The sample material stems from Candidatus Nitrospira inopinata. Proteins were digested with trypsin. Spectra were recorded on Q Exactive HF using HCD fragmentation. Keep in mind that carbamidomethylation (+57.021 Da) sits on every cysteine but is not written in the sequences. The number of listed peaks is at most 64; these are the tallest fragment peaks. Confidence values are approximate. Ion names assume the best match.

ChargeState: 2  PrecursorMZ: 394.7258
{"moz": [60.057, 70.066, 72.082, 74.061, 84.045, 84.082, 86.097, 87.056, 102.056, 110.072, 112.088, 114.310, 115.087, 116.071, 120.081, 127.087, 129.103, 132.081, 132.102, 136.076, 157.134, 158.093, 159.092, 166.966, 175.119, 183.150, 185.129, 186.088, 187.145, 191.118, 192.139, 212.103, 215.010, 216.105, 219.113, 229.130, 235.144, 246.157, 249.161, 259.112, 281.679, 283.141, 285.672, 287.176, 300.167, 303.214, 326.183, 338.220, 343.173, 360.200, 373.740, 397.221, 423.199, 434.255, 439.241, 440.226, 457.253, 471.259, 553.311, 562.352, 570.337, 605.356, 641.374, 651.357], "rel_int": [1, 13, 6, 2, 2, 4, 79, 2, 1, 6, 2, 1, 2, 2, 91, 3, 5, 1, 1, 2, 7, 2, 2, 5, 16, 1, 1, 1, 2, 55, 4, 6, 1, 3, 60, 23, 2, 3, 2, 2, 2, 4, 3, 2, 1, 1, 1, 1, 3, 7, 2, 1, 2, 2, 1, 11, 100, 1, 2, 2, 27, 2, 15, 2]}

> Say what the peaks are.
175.119 is y1 | 246.157 is y2 | 360.200 is y3 | 457.253 is y4 | 229.130 is y4++ | 570.337 is y5 | 285.672 is y5++ | 641.374 is y6 | 219.113 is b2 | 158.093 is y1-NH3 | 343.173 is y3-NH3 | 439.241 is y4-H2O | 440.226 is y4-NH3 | 553.311 is y5-NH3 | 191.118 is a2 | 157.134 is internal-AL-CO | 185.129 is internal-AL | 186.088 is internal-NA | 212.103 is internal-PN | 283.141 is internal-PNA | 70.066 is immonium P | 86.097 is immonium L/I | 87.056 is immonium N | 112.088 is immonium R-NH3 | 120.081 is immonium F

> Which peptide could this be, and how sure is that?
FALPNAR (high, 99%)

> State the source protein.
ATP-dependent Clp protease proteolytic subunit (clpP, A0A0S4KRV9), residues 112 to 118.

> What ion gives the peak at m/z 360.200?
The ion at m/z 360.200 is y3, corresponding to the last 3 residues (NAR), charge 1+.

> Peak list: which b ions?
b2.